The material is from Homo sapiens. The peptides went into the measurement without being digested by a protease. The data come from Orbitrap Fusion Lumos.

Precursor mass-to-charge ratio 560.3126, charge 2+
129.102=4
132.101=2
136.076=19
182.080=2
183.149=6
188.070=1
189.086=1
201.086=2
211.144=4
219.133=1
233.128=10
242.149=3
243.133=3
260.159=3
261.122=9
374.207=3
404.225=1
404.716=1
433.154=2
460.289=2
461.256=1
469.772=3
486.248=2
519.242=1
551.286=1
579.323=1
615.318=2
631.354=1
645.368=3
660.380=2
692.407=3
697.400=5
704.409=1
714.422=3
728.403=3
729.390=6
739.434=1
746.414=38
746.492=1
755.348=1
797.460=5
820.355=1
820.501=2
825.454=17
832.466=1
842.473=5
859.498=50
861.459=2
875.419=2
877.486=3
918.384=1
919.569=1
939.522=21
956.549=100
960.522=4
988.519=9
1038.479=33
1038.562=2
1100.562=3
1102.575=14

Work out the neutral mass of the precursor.
Subtract 1.00728 from the m/z and multiply the result by 2: 1118.611 Da.

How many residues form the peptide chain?
The peptide has 9 residues.

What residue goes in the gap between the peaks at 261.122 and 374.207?
A difference of 113.085 is observed; it matches leucine or isoleucine (L/I), residue mass 113.084.

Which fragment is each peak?
132.10	y(1) +L
260.16	y(2) +Q
645.37	y(5) +RTQ
746.41	y(6) +T
859.50	y(7) +I
956.55	y(8) +P
261.12	b(2) +YP
374.21	b(3) +I
631.35	b(5) +TR
988.52	b(8) +TQQ
242.15	y(2)-H2O
243.13	y(2)-NH3
728.40	y(6)-H2O
729.39	y(6)-NH3
842.47	y(7)-NH3
939.52	y(8)-NH3
469.77	y(8)-H2O++
486.25	b(8)-NH3++
233.13	a(2)
960.52	a(8)
183.15	internal-PI-CO
211.14	internal-PI
697.40	internal-PITRTQ
136.08	imm. Y

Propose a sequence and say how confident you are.
1) YPITRTQQL [confident, 99%]
Further peaks fit a co-eluting peptide: AEVKLLRQY, charge 2, m/z 560.33; its peaks: y(1) 182.08, b(2) 201.09, y(4) 579.32, y(5) 692.41, y(6) 820.50, y(7) 919.57